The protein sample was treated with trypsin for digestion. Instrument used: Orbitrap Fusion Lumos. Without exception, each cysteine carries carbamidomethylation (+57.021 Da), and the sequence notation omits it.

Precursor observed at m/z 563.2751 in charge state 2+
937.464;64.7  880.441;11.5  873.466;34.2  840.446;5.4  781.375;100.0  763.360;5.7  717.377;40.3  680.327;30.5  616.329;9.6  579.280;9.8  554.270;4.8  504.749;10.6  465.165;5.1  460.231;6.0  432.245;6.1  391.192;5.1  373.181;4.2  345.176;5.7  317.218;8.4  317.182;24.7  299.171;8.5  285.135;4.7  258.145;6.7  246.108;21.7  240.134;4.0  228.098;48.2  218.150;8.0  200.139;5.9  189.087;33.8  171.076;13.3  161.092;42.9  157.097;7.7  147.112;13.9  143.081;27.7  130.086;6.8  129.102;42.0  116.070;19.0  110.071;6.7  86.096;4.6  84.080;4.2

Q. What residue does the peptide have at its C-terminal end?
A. K = lysine.

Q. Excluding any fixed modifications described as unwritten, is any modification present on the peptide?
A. Yes - oxidation on M7.

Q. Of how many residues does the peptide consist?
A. Its length is 11 residues.

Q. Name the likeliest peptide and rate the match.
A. STGVTTM[+15.9949]DVAK
Estimated confidence: 99%
Next best: none in contention

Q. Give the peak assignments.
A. 147.112 y1+, 218.150 y2+, 317.218 y3+, 432.245 y4+, 579.280 y5+, 680.327 y6+, 781.375 y7+, 391.192 y7++, 880.441 y8+, 937.464 y9+, 189.087 b2+, 246.108 b3+, 345.176 b4+, 129.102 y1-H2O+, 130.086 y1-NH3+, 200.139 y2-H2O+, 616.329 y6-CH4SO+, 717.377 y7-CH4SO+, 763.360 y7-H2O+, 873.466 y9-CH4SO+, 460.231 y9-H2O++, 171.076 b2-H2O+, 228.098 b3-H2O+, 161.092 a2+, 317.182 a4+, 554.270 parent-H2O++, 157.097 internal GV, 240.134 internal TGV-H2O, 258.145 internal TGV, 465.165 internal TTM[+15.9949]D, 84.080 imm K-NH3

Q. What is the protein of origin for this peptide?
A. Probable glycine dehydrogenase (decarboxylating) subunit 2 (gcvPB, A0A246ET99), residues 394 to 404.

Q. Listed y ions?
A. y1, y2, y3, y4, y5, y6, y7, y8 and y9.

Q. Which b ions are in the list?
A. b2, b3 and b4.